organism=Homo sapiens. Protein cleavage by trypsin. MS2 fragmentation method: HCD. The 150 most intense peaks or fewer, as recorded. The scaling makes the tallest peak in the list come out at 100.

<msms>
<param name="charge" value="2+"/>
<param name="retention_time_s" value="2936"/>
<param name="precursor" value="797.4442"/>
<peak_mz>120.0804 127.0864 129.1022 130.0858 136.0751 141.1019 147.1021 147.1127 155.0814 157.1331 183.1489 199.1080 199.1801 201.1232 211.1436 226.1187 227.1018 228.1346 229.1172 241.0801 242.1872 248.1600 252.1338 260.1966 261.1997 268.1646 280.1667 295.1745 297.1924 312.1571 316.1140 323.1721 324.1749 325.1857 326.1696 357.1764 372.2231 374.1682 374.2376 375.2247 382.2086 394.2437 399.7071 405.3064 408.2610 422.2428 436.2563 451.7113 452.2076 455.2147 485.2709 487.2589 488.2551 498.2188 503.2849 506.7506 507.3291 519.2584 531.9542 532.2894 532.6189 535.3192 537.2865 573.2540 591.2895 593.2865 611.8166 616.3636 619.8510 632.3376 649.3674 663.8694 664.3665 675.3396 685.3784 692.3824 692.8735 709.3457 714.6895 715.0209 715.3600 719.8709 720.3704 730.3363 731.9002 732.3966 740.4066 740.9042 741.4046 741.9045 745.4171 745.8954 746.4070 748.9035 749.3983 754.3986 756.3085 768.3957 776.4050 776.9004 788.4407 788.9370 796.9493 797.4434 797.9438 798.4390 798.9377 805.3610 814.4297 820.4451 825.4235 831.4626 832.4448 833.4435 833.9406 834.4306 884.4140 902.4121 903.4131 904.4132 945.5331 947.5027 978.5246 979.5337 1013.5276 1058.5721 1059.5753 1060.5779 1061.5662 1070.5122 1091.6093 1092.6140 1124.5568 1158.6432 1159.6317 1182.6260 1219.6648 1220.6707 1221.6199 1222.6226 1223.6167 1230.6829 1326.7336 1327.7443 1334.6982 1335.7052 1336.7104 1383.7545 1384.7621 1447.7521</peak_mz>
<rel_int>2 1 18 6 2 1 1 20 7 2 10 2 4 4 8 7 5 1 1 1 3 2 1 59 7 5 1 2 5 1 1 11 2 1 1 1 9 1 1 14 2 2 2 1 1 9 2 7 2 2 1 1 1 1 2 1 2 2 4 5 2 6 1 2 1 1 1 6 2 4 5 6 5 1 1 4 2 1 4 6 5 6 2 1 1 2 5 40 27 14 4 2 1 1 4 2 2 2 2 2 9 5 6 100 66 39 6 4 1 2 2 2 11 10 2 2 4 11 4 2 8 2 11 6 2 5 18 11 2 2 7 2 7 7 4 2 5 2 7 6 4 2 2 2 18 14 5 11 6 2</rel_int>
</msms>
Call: LPGPAVNLSEIQN[Deamidated]IK - 99%
Formula: C71H120N18O23
Calculated mass: 1592.8774 Da
Protein: Small muscular protein (SMPX, Q9UHP9)
Location: 63-77
Order not fixed by the main ion series: P4-A5
Fragment annotation:
797.4434 p^2
797.9438 p^2 isotope
260.1966 y2
740.9042 y14^2
798.4390 p^2 2nd isotope
741.4046 y14^2 isotope
147.1127 y1
129.1022 y1-H2O
1334.6982 b13
1059.5753 y9
1335.7052 b13 isotope
375.2247 y3
741.9045 y14^2 2nd isotope
1383.7545 y13
832.4448 y7
323.1721 int(PGPA)
978.5246 b10
1060.5779 y9 isotope
183.1489 a2
833.4435 y7 isotope
422.2428 int(PGPAV)
788.4407 p-H2O^2
211.1436 b2
945.5331 y8
226.1187 int(GPA)
155.0814 int(PG)
1158.6432 y10
261.1997 y2 isotope
1091.6093 b11
1384.7621 y13 isotope
663.8694 y12^2
979.5337 b10 isotope
616.3636 y5
535.3192 b6
130.0858 y1-NH3
798.9377 p^2 3rd isotope
1219.6648 b12
649.3674 b7
664.3665 y12^2 isotope
1336.7104 b13 2nd isotope
268.1646 b3
788.9370 p-H2O^2 isotope
692.3824 y13^2
201.1232 int(LS)
632.3376 b7-NH3
745.4171 y6
242.1872 y2-H2O
1220.6707 b12 isotope
436.2563 b5
1092.6140 b11 isotope
382.2086 int(PAVN)
503.2849 y4
1326.7336 y12
1327.7443 y12 isotope
831.4626 b9-H2O
732.3966 y14-NH3^2
324.1749 int(PGPA) isotope
507.3291 a6
731.9002 y14-H2O^2
814.4297 y7-H2O
357.1764 int(IQN[Deamidated])
325.1857 int(GPAV)
485.2709 y4-H2O
127.0864 int(PG-CO)
228.1346 int(NL)
252.1338 int(PGP)
408.2610 a5
229.1172 int(N[Deamidated]I)